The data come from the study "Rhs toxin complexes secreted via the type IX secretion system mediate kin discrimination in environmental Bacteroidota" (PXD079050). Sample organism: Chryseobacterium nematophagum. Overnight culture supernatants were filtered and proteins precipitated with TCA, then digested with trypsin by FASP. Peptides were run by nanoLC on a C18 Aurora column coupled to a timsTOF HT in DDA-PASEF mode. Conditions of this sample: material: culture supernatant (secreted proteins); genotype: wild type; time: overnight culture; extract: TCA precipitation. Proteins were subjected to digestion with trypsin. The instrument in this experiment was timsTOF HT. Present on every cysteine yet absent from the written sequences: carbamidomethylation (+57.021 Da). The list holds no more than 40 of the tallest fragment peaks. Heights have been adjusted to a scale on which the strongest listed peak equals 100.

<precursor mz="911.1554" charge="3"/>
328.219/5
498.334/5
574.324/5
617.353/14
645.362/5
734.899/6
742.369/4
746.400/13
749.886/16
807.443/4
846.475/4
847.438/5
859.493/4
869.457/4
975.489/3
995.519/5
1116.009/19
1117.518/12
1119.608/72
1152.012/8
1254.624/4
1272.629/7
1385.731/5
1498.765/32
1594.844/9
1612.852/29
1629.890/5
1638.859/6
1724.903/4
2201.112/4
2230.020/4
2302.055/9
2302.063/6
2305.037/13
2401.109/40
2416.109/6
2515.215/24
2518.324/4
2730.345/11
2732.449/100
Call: AKIELSSSPQ(deam)TEINLPYITATATGPK
ID confidence: moderate, 70%
Precursor neutral mass: 2730.444 Da
Assigned peaks:
328.219/5 <?>
498.334/5 <?>
574.324/5 <y6>
617.353/14 <?>
645.362/5 <y7>
734.899/6 <?>
742.369/4 <?>
746.400/13 <y8>
749.886/16 <?>
807.443/4 <?>
846.475/4 <?>
847.438/5 <?>
859.493/4 <y9>
869.457/4 <?>
975.489/3 <?>
995.519/5 <?>
1116.009/19 <?>
1117.518/12 <?>
1119.608/72 <y11>
1152.012/8 <?>
1254.624/4 <b12-H2O>
1272.629/7 <b12>
1385.731/5 <b13>
1498.765/32 <?>
1594.844/9 <b15-H2O>
1612.852/29 <b15>
1629.890/5 <?>
1638.859/6 <?>
1724.903/4 <?>
2201.112/4 <?>
2230.020/4 <?>
2302.055/9 <?>
2302.063/6 <?>
2305.037/13 <?>
2401.109/40 <?>
2416.109/6 <?>
2515.215/24 <?>
2518.324/4 <?>
2730.345/11 <?>
2732.449/100 <?>